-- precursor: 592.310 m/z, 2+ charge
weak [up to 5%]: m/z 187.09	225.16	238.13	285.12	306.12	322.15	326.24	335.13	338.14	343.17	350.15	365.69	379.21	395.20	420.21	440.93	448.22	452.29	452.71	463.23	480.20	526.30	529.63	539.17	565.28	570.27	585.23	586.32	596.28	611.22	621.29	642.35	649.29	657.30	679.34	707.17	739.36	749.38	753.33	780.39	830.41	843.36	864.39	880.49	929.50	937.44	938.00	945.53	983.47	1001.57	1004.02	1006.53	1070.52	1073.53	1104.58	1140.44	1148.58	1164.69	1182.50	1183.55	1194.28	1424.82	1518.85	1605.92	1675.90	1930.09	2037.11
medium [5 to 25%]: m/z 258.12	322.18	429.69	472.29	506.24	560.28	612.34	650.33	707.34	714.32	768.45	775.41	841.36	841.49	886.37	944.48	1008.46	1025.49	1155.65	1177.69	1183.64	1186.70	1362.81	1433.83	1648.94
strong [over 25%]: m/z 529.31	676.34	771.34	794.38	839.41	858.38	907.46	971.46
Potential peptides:
#1 IVLSGGSTM[Oxidation]FR (prob. 0.99)
PTMs: oxidation on M9
Chemical formula: C51H86N14O16S
Calculated monoisotopic mass: 1182.6067 Da
Bonds covered: 8 of 10
Protein: Actin-related protein 3 (Actr3, Q99JY9)
Protein positions: 319-329
Neutral mass: 1182.605 Da
Cleavage: one end was not made by the enzyme
Order taken from the database: T8-M9, F10-R11
Peak labels: 322.18 -> y2; 326.24 -> b3; 429.69 -> y8++; 452.29 -> b5-H2O; 570.27 -> y4; 650.33 -> y6-CH4SO; 657.30 -> y5; 707.34 -> y7-CH4SO; 714.32 -> y6; 753.33 -> y7-H2O; 771.34 -> y7; 794.38 -> y8-CH4SO; 841.36 -> y8-NH3; 858.38 -> y8; 907.46 -> y9-CH4SO; 971.46 -> y9; 1006.53 -> y10-CH4SO; 1070.52 -> y10

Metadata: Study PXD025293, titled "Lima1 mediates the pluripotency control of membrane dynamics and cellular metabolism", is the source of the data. Organism of origin: Mus musculus. Digestion enzyme: trypsin. Recorded on timsTOF Pro. These are deconvoluted peaks, so an ion of higher charge, the precursor included, can appear at its 1+ m/z.